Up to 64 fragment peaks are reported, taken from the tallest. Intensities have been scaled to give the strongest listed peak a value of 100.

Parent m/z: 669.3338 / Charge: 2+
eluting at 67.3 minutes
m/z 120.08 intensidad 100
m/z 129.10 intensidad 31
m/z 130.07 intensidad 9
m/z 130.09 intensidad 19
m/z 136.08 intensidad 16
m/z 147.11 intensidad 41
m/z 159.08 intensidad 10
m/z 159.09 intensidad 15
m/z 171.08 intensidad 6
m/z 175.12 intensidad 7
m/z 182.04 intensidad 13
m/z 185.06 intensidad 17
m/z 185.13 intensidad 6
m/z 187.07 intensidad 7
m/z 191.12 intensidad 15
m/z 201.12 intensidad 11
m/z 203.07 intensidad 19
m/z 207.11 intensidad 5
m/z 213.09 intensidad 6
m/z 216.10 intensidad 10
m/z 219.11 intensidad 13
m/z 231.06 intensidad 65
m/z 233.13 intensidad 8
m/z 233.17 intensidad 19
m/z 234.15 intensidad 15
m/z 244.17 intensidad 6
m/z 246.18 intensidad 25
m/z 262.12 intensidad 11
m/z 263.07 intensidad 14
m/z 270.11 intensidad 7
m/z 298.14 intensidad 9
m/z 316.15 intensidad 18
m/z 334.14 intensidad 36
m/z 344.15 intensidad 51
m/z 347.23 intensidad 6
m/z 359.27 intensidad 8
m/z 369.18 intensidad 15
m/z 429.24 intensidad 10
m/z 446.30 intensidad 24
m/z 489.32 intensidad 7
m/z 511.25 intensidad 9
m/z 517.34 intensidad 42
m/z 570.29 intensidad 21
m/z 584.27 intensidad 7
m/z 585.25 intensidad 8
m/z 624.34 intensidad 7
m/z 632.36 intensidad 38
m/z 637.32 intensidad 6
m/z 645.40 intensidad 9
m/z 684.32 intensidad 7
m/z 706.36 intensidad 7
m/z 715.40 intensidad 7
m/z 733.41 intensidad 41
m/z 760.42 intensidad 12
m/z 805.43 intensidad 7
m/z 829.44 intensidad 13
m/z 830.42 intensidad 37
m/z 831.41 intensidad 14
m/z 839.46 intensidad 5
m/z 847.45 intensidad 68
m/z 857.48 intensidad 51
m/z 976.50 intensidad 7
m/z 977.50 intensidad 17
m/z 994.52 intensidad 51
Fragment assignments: 147.11 y1 +K, 246.18 y2 +V, 359.27 y3 +I, 446.30 y4 +S, 517.34 y5 +A, 632.36 y6 +N(deam), 733.41 y7 +T, 847.45 y8 +N, 994.52 y9 +F, 231.06 b2 +DD, 344.15 b3 +L, 129.10 y1-H2O, 130.09 y1-NH3, 715.40 y7-H2O, 829.44 y8-H2O, 830.42 y8-NH3, 976.50 y9-H2O, 977.50 y9-NH3, 203.07 a2, 316.15 a3, 159.08 internal AS, 187.07 internal N(deam)A, 201.12 internal SI, 216.10 internal NT, 262.12 internal FN, 120.08 imm F
Sequence: DDLFNTN(deam)ASIVK (confidence 0.99)
Formula: C58H92N14O22
Theoretical neutral mass: 1336.6511 Da
Explained intensity: 63%
Protein match: Malate dehydrogenase (malate dehydrogenase, A0A097IUL2)
Neutral mass: 1336.653 Da

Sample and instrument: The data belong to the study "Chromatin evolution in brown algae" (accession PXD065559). The study surveys histone post-translational modifications across brown algae and an outgroup to trace chromatin evolution. Histones from fertile gametophytes of several species were profiled by mass spectrometry to identify modifications, alongside ChIP-seq and RNA-seq. Sample details: organism: Undaria pinnatifida; medium: Provasoli enriched seawater; extract: acid-extracted histones, in-gel trypsin digest; method: Orbitrap Astral, data-dependent acquisition. Proteins were subjected to digestion with trypsin. Spectra were acquired by HCD fragmentation.